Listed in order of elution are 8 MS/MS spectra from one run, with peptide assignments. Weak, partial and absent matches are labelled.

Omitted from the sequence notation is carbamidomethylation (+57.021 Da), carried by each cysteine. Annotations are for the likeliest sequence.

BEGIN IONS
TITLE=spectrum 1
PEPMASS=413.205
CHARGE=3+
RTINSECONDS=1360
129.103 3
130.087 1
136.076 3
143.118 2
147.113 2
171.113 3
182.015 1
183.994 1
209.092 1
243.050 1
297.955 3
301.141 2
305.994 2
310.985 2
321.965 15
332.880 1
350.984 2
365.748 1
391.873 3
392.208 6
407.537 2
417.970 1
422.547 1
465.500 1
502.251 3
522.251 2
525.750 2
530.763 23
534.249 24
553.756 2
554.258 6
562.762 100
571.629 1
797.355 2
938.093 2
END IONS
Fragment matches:
  147.113 y1 +K
  797.355 y6
  534.249 y8^2 +NR
  562.762 y9^2 +G
  171.113 b2 +LG
  129.103 y1-H2O
  130.087 y1-NH3
  502.251 y8-CH4SO^2
  530.763 y9-CH4SO^2
  553.756 y9-H2O^2
  143.118 a2
  391.873 parent-CH4SO^3
  136.076 immonium Y
Best hit: LGNRPEM(+15.99)NYK
ID confidence: 90%
Not ruled out: none
Stretches of unproven order: N3-R4, P5-Y9

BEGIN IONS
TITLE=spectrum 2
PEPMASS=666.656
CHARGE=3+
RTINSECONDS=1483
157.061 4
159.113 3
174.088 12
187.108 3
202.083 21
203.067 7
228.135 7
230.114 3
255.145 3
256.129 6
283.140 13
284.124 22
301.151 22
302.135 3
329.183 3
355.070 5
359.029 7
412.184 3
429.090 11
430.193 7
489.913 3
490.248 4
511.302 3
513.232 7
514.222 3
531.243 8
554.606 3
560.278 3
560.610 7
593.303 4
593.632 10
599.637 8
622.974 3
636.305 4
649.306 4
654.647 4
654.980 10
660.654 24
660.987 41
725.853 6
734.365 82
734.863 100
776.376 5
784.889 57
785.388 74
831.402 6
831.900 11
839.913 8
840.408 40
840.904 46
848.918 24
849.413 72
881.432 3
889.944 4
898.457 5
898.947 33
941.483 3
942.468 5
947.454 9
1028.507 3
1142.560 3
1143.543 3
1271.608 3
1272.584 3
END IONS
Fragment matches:
  511.302 y4
  941.483 y8
  1028.507 y9 +S
  1142.560 y10 +N
  1271.608 y11 +E
  636.305 y11^2
  734.365 y13^2 +PV
  784.889 y14^2 +T
  849.413 y15^2 +Q(+0.98)
  898.947 y16^2 +V
  599.637 y16^3
  942.468 y17^2 +S
  202.083 b2 +NS
  301.151 b3 +V
  430.193 b4 +Q(+0.98)
  531.243 b5 +T
  1272.584 b12
  725.853 y13-NH3^2
  776.376 y14-NH3^2
  840.408 y15-H2O^2
  840.904 y15-NH3^2
  889.944 y16-H2O^2
  283.140 b3-H2O
  284.124 b3-NH3
  412.184 b4-H2O
  513.232 b5-H2O
  514.222 b5-NH3
  174.088 a2
  660.654 parent-H2O^3
  660.987 parent-NH3^3
  159.113 int SV-CO
  187.108 int SV
  228.135 int QV
  734.863 y13^2+i
  785.388 y14^2+i
Best hit: NSVQ(+0.98)TPVENSTNSQHQVK
ID confidence: 99%
Not ruled out: none
Stretches of unproven order: P6-V7, T11-N12, S13-Q14, H15-K18

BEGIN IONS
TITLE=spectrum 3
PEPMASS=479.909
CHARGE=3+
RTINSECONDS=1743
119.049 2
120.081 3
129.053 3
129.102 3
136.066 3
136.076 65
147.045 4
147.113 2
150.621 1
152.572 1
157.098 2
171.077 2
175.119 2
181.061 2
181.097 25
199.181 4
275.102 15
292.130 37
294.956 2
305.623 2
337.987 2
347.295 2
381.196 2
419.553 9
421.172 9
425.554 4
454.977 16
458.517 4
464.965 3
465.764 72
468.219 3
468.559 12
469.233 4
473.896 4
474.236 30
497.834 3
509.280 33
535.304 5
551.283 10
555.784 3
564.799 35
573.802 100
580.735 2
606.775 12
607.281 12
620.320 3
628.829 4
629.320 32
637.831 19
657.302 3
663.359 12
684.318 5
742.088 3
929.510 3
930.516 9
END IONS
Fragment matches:
  175.119 y1 +R
  535.304 y4 +MKT
  663.359 y5 +Q
  930.516 y8 +PGI
  465.764 y8^2
  509.280 y9^2 +S
  573.802 y10^2 +E
  637.831 y11^2 +Q
  425.554 y11^3
  292.130 b2 +YQ
  421.172 b3 +E
  564.799 y10-H2O^2
  628.829 y11-H2O^2
  629.320 y11-NH3^2
  275.102 b2-NH3
  474.236 parent-NH3^3
  136.076 immonium Y
Best hit: YQESPGIQMKTR
ID confidence: 99%
Not ruled out: none
Stretches of unproven order: P5-I7, M9-T11

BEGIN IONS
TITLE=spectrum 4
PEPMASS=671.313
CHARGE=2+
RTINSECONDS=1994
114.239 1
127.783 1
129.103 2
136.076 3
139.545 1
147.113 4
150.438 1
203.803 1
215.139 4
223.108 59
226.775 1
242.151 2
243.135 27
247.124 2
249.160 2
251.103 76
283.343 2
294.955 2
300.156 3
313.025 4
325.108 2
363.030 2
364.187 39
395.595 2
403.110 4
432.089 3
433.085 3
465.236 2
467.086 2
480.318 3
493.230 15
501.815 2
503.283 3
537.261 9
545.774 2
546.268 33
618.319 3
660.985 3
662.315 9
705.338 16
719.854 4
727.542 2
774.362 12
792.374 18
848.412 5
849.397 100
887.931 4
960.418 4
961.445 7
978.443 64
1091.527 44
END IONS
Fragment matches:
  147.113 y1 +K
  503.283 y4 +N(+0.98)QL
  705.338 y6 +SD
  792.374 y7 +S
  849.397 y8 +G
  978.443 y9 +E
  1091.527 y10 +L
  546.268 y10^2
  251.103 b2 +SY
  364.187 b3 +L
  493.230 b4 +E
  129.103 y1-H2O
  774.362 y7-H2O
  537.261 y10-H2O^2
  223.108 a2
  465.236 a4
  662.315 parent-H2O^2
  215.139 int LE-CO
  242.151 int QL
  243.135 int LE
  300.156 int LEG
  136.076 immonium Y
Best hit: SYLEGSSDN(+0.98)QLK
ID confidence: 65%
Not ruled out: SYLEGSSDNQ(+0.98)LK, probability 30%
Same sequence; the site is what is uncertain.

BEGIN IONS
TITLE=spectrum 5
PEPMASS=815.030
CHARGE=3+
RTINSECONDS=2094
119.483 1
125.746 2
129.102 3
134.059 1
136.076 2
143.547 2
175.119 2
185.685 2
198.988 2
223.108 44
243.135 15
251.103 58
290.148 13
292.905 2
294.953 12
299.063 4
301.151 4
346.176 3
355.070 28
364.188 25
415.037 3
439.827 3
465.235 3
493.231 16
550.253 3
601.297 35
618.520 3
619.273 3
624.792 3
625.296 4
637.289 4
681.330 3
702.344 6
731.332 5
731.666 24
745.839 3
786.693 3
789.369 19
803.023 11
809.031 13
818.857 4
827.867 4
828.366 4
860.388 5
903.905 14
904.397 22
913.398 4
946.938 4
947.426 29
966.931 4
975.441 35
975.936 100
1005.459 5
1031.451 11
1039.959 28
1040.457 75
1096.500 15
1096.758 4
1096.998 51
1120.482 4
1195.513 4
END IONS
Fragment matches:
  175.119 y1 +R
  290.148 y2 +D
  601.297 y5 +PVD
  301.151 y5^2
  702.344 y6 +T
  789.369 y7 +S
  1005.459 y9 +SE
  1120.482 y10 +D
  624.792 y11^2 +K
  681.330 y12^2 +L
  860.388 y15^2 +DN(+0.98)Q
  903.905 y16^2 +S
  947.426 y17^2 +S
  975.936 y18^2 +G
  1040.457 y19^2 +E
  1096.998 y20^2 +L
  731.666 y20^3
  251.103 b2 +SY
  364.188 b3 +L
  493.231 b4 +E
  550.253 b5 +G
  637.289 b6 +S
  1195.513 b11
  827.867 b15^2
  966.931 y18-H2O^2
  1031.451 y19-H2O^2
  346.176 b3-H2O
  619.273 b6-H2O
  818.857 b15-H2O^2
  913.398 b17-NH3^2
  223.108 a2
  465.235 a4
  809.031 parent-H2O^3
  243.135 int LE
  136.076 immonium Y
  625.296 y11^2+i
  828.366 b15^2+i
Best hit: SYLEGSSDN(+0.98)QLKDSESTPVDDR
ID confidence: 60%
Not ruled out: SYLEGSSDNQ(+0.98)LKDSESTPVDDR, probability 35%
Same sequence; the site is what is uncertain.

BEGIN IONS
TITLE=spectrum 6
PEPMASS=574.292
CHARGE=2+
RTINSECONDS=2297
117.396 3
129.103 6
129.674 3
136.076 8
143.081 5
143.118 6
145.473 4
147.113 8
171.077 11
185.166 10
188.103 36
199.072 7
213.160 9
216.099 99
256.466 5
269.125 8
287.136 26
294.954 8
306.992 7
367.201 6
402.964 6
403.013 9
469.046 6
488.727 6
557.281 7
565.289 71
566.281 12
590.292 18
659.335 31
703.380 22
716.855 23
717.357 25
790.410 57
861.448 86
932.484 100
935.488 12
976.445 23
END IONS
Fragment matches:
  147.113 y1 +K
  590.292 y4 +Q(+0.98)QW
  703.380 y5 +L
  790.410 y6 +S
  861.448 y7 +A
  932.484 y8 +A
  216.099 b2 +NT
  287.136 b3 +A
  129.103 y1-H2O
  199.072 b2-NH3
  269.125 b3-H2O
  188.103 a2
  565.289 parent-H2O^2
  143.081 int AA
Best hit: NTAASLQ(+0.98)QWK
ID confidence: 65%
Not ruled out: NTAASLQQ(+0.98)WK, probability 35%
Same sequence; the site is what is uncertain.

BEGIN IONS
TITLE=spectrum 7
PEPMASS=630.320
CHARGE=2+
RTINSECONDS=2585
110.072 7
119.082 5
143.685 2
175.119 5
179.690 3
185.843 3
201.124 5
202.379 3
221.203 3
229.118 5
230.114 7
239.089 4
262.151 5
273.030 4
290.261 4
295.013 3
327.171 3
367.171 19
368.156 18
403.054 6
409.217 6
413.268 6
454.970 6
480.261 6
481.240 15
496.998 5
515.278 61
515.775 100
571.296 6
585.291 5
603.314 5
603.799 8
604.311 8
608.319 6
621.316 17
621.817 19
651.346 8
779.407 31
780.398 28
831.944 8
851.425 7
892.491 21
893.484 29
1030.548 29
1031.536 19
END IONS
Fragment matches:
  175.119 y1 +R
  262.151 y2 +S
  409.217 y3 +F
  651.346 y5 +EL
  780.398 y6 +Q(+0.98)
  893.484 y7 +L
  1030.548 y8 +H
  515.775 y8^2
  230.114 b2 +TQ
  367.171 b3 +H
  480.261 b4 +L
  851.425 b7 +Q(+0.98)EL
  571.296 y9-NH3^2
  621.316 parent-H2O^2
  621.817 parent-NH3^2
  110.072 immonium H
Best hit: TQHLQ(+0.98)ELFSR
ID confidence: 70%
Not ruled out: TQ(+0.98)HLQELFSR, probability 25%
Same sequence; the site is what is uncertain.

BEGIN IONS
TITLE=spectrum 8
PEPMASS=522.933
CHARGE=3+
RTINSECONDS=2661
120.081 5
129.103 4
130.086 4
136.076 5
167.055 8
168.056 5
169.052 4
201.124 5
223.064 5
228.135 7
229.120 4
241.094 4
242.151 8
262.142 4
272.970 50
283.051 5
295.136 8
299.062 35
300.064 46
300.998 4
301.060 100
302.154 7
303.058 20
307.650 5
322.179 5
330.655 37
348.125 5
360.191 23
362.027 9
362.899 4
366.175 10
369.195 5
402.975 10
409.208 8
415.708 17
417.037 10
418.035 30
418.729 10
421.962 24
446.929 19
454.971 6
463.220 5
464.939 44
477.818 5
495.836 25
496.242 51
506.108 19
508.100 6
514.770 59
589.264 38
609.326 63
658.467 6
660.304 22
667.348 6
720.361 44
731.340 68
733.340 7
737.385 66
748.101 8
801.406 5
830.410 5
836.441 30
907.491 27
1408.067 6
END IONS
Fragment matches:
  262.142 y2 +DK
  409.208 y3 +F
  496.242 y4 +S
  609.326 y5 +L
  737.385 y6 +Q
  369.195 y6^2
  418.729 y7^2 +V
  907.491 y8 +A
  242.151 b2 +IQ
  589.264 b5 +AM(+15.99)E
  660.304 b6 +A
  731.340 b7 +A
  830.410 b8 +V
  129.103 y1-H2O
  130.086 y1-NH3
  720.361 y6-NH3
  360.191 y6-H2O^2
  201.124 int LS
  228.135 int VQ
  348.125 int AM(+15.99)E
  463.220 int LSFD
  120.081 immonium F
Best hit: IQAM(+15.99)EAAVQLSFDK
ID confidence: 99%
Not ruled out: none
Stretches of unproven order: I1-Q2, A3-E5, D13-K14

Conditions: Organism(s): Homo sapiens. For digestion, trypsin was used. These are HCD spectra.